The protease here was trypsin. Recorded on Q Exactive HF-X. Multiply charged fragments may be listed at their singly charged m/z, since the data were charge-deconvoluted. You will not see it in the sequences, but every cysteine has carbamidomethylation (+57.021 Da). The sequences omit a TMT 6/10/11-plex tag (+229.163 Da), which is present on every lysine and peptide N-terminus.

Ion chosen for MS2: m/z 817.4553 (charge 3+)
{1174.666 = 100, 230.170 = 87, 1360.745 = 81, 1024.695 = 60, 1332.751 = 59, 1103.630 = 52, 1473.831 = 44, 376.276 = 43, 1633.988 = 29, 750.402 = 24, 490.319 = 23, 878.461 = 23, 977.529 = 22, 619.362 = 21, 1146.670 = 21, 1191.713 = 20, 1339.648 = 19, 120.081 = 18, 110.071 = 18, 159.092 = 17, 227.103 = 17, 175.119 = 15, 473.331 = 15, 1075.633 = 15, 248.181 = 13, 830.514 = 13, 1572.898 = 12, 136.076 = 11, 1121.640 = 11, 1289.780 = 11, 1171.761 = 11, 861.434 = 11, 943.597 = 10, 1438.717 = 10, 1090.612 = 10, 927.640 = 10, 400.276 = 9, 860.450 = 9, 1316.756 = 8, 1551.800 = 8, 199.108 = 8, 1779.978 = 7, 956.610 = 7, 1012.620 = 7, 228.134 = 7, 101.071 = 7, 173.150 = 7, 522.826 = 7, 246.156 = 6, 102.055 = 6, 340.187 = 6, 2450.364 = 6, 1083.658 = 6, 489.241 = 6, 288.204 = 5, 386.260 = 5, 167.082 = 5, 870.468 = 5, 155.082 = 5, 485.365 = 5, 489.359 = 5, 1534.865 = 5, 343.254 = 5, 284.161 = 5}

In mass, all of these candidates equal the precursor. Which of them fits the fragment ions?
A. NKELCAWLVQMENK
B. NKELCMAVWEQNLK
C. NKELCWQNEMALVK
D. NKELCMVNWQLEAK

NKELCAWLVQMENK, labeled A.

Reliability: high
Annotation:
m/z 101.071: Imm-Q
m/z 102.055: Imm-E
m/z 159.092: Imm-W
m/z 228.134: int VQ
m/z 230.170: cleaved tag
m/z 376.276: y1
m/z 490.319: y2
m/z 619.362: y3
m/z 750.402: y4
m/z 830.514: b3
m/z 860.450: y5-H2O
m/z 861.434: y5-NH3
m/z 878.461: y5
m/z 943.597: b4
m/z 977.529: y6
m/z 1075.633: a5
m/z 1090.612: y7
m/z 1103.630: b5
m/z 1146.670: a6
m/z 1174.666: b6
m/z 1332.751: a7
m/z 1360.745: b7
m/z 1473.831: b8
m/z 1572.898: b9
m/z 2450.364: p